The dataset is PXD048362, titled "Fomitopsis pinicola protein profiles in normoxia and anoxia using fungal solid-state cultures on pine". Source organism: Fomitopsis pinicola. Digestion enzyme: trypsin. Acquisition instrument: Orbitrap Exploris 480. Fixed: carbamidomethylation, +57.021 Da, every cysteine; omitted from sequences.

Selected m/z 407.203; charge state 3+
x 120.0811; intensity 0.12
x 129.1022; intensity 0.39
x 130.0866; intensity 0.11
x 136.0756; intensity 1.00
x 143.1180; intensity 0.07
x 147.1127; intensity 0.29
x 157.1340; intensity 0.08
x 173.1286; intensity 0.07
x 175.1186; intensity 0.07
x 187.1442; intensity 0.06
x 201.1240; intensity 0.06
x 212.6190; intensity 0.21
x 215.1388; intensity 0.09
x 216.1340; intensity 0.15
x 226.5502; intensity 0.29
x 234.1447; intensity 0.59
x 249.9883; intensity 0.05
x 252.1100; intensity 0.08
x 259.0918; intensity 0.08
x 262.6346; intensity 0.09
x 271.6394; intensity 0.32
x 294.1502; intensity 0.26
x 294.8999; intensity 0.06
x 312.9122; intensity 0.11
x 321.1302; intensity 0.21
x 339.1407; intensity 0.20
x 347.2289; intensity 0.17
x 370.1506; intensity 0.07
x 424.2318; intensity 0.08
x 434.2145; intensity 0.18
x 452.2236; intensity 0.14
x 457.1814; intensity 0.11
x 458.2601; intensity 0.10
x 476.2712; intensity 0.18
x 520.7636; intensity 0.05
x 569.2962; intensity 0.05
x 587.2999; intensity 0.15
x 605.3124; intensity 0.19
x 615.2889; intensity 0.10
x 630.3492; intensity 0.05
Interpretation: GGHSIYEEISK
Chance of being right: 99%
Runners-up: n/a
Modifications: none
Chemical formula: C53H82N14O19
Bond coverage: 8 of 10
Protein: Phospholipase (FOMPIDRAFT_1039435, S8ER13)
Residues: 490-500
Fragment ions:
y1-H2O	129.1022
y1-NH3	130.0866
immonium Y	136.0756
y1	147.1127
int(SI-CO)	173.1286
int(SI)	201.1240
y2-H2O	216.1340
y2	234.1447
b3	252.1100
int(EE)	259.0918
b4-H2O	321.1302
b4	339.1407
y3	347.2289
a5	424.2318
b5-H2O	434.2145
b5	452.2236
y4-H2O	458.2601
y4	476.2712
y5-H2O	587.2999
y5	605.3124
b6	615.2889